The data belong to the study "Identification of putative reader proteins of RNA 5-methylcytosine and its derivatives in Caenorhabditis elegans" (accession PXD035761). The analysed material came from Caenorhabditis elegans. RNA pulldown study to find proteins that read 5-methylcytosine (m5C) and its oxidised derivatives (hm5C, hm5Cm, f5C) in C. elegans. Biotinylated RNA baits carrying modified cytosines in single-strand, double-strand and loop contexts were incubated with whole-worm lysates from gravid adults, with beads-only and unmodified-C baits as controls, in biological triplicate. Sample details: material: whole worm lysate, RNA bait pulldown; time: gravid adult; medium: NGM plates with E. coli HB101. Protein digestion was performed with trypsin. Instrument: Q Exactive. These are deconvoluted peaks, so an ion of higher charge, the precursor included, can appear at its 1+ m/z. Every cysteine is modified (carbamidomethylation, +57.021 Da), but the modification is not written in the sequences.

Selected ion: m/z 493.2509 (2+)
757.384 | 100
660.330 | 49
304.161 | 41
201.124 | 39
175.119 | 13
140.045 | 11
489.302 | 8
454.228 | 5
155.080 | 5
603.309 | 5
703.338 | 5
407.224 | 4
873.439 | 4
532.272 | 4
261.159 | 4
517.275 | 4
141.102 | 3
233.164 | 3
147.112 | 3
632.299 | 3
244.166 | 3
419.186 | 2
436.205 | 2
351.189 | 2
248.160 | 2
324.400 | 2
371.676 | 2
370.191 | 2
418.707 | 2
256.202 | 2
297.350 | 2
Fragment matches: y1+ = 175.119, y2+ = 304.161, y3+ = 419.186, y4+ = 532.272, y5+ = 603.309, y6+ = 660.330, y7+ = 757.384, b5+ = 454.228, y7-H2O++ = 370.191, a2+ = 201.124, int. PG = 155.080
Leading candidate: DLPGALDER
Conf.: 99%
Modifications: none; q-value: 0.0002; Organism: Caenorhabditis elegans; Precursor neutral mass: 984.487 Da; Order taken from the database: D1-L2